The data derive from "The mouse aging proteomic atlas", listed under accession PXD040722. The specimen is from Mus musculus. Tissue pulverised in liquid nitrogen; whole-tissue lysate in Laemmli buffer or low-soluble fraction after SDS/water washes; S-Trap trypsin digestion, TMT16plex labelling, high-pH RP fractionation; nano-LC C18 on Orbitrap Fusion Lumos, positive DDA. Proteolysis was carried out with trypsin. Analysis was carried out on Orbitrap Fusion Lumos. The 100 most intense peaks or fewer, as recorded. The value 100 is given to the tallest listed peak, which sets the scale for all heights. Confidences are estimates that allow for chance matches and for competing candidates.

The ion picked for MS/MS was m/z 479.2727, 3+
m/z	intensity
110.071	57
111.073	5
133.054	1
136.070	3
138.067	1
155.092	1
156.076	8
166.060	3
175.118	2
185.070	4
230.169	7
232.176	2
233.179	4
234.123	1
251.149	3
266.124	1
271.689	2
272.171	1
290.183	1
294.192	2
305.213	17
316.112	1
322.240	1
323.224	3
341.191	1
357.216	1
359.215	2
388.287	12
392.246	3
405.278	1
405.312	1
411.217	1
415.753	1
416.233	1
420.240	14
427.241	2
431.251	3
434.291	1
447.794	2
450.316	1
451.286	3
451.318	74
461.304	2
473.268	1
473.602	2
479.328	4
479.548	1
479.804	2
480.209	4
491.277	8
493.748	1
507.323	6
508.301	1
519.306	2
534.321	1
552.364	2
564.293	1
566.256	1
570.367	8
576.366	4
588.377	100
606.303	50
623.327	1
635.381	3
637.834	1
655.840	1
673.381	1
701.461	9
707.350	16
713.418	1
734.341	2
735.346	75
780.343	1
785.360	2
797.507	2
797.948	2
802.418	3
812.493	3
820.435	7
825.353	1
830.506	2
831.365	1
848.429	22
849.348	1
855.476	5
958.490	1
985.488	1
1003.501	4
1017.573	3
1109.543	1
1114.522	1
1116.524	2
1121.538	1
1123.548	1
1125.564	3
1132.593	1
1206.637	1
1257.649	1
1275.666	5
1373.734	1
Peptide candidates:
1. [+304.2071]-DADEIHK[+304.2071]: moderate
2. [+304.2071]-DADELHK[+304.2071]: very weak
These differ only by I and L, which have the same mass.
Measured neutral mass: 1434.796 Da
Identified fragments under the best match:
| m/z | ion |
|---|---|
| 110.07 | immonium H |
| 111.07 | immonium H M+1 |
| 251.15 | int IH |
| 305.21 | cleaved tag |
| 316.11 | int ADE |
| 392.25 | a1+ |
| 415.75 | y4++ |
| 420.24 | b1+ |
| 434.29 | y1-NH3+ |
| 451.32 | y1+ |
| 473.27 | y5++ |
| 491.28 | b2+ |
| 570.37 | y2-H2O+ |
| 588.38 | y2+ |
| 606.30 | b3+ |
| 701.46 | y3+ |
| 707.35 | a4+ |
| 735.35 | b4+ |
| 812.49 | y4-H2O+ |
| 820.44 | a5+ |
| 830.51 | y4+ |
| 848.43 | b5+ |
| 985.49 | b6+ |